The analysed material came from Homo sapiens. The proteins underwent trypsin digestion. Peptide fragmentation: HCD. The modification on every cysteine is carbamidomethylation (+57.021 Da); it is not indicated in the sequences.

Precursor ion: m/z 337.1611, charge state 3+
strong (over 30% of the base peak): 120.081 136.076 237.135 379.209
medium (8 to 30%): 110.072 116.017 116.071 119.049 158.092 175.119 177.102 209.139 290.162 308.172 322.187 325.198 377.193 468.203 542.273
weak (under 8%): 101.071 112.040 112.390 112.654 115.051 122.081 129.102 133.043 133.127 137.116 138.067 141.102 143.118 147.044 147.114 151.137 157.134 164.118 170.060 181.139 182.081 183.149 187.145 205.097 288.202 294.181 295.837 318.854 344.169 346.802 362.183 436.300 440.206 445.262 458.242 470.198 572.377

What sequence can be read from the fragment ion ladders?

The precursor at m/z 337.1611, charge 3+, has a neutral mass of 1008.461 Da.

Beginning at water plus a proton (19.018), read the y ions from the C-terminus:
y1 175.119: +156.101 = R
y2 322.187: +147.068 = F
y3 379.209: +57.022 = G
y4 542.273: +163.064 = Y
Remainder from the last y ion to MH+: 467.20 = a stretch that the mass alone does not identify

b series (read from the N-terminus; start 1.007, a proton):
b2 237.135: +236.128 = possibly H + V
b3 308.172: +71.037 = A
b4 468.203: +160.031 = C(+57.02)

From these steps alone: <236.128>ACYGFR.

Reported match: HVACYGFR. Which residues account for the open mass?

236.128: HV, 236.127 by calculation
The peptide's calculated mass is 1008.460 Da.

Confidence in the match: confident
Peak annotations:
110.072: immonium H
120.081: immonium F
133.043: immonium C(cam)
136.076: immonium Y
158.092: y1-NH3
175.119: y1
177.102: GF-CO internal
205.097: GF internal
209.139: a2
237.135: b2
290.162: b3-H2O
308.172: b3
322.187: y2
362.183: y3-NH3
379.209: y3
440.206: a4
468.203: b4
542.273: y4